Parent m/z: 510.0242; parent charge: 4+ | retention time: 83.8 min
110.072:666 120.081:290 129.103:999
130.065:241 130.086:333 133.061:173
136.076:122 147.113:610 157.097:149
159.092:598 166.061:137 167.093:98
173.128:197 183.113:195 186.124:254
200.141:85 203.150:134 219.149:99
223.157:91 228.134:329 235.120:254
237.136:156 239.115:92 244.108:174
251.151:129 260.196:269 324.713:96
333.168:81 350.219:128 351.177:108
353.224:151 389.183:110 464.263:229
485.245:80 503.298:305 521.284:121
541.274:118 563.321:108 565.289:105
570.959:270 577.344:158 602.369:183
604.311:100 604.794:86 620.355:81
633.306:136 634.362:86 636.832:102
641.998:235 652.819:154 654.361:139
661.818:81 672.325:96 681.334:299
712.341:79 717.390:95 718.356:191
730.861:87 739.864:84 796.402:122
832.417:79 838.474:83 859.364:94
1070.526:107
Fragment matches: y1 at 147.113 | y2 at 260.196 | y4 at 503.298 | y5 at 602.369 | y6 at 717.390 | y7 at 832.417 | y8^2+ at 485.245 | y9 at 1070.526 | y11^2+ at 681.334 | y12^2+ at 730.861 | y14^3+ at 570.959 | y16^3+ at 641.998 | b2 at 228.134 | b4 at 464.263 | b5 at 577.344 | b12^2+ at 718.356 | b14^2+ at 796.402 | y1-H2O at 129.103 | y1-NH3 at 130.086 | y11-H2O^2+ at 672.325 | a2 at 200.141 | VG internal at 157.097 | HL-CO internal at 223.157 | VH internal at 237.136 | TH internal at 239.115 | GW internal at 244.108 | HL internal at 251.151 | VHL internal at 350.219 | NVH internal at 351.177 | immonium H at 110.072 | immonium W at 159.092
Top hit: LNVHLVPH(cam)THDDVGWLK [70%] or something unlisted [30%]

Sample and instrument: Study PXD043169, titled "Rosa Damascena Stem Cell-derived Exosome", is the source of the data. Sample: Rosa x damascena. Proteins lysed in SDS buffer by boiling, quantified by BCA, 20 µg separated by 12% SDS-PAGE, gel sliced into molecular-weight fractions, reduced, alkylated, in-gel trypsin digested, peptides extracted; LC-MS/MS on Q Exactive. Recorded for this sample: material: stem cell-derived exosome; extract: SDS-PAGE in-gel tryptic digest. Cleavage enzyme: trypsin. Which instrument? Q Exactive.